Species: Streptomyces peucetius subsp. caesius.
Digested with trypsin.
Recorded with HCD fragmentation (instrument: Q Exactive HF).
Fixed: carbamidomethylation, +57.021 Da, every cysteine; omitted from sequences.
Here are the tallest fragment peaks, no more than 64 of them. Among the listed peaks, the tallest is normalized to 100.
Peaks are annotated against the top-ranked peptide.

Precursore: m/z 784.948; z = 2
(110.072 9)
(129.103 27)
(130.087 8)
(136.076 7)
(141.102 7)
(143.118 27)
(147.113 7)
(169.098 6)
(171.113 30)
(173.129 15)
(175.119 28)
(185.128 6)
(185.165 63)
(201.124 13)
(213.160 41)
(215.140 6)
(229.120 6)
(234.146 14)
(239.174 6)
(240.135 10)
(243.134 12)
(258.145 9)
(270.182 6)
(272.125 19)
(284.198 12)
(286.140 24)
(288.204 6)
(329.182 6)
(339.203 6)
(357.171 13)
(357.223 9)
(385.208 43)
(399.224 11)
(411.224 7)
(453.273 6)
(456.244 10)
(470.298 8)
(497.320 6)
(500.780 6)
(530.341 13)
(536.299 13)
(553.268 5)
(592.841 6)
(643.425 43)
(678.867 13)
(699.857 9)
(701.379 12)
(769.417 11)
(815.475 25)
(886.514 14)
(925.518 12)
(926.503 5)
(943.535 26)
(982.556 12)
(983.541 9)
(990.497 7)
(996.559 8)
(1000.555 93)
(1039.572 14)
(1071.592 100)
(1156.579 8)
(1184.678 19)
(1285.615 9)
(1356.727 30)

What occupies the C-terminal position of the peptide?
R (arginine).

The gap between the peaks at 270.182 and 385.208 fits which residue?
It works out to 115.026, which fits aspartate (D) (residue mass 115.027).

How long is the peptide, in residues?
Peptide length = 17 residues.

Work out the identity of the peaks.
175.119 y1; 288.204 y2; 530.341 y5; 643.425 y6; 815.475 y8; 886.514 y9; 943.535 y10; 1000.555 y11; 500.780 y11^2+; 1071.592 y12; 536.299 y12^2+; 1184.678 y13; 592.841 y13^2+; 1356.727 y15; 678.867 y15^2+; 213.160 b2; 270.182 b3; 385.208 b4; 925.518 y10-H2O; 926.503 y10-NH3; 185.165 a2; 143.118 internal-LG-CO; 171.113 internal-LG; 185.128 internal-IA; 272.125 internal-VGD

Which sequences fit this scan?
LVGDIAGGAGDLGGKLR
How sure: fairly confident
Probably co-isolated: LDGDKGPLAPLCGVR, charge 2, m/z 784.42; its peaks: 229.120 b2; 286.140 b3; 701.379 y6; 982.556 y9; 1039.572 y10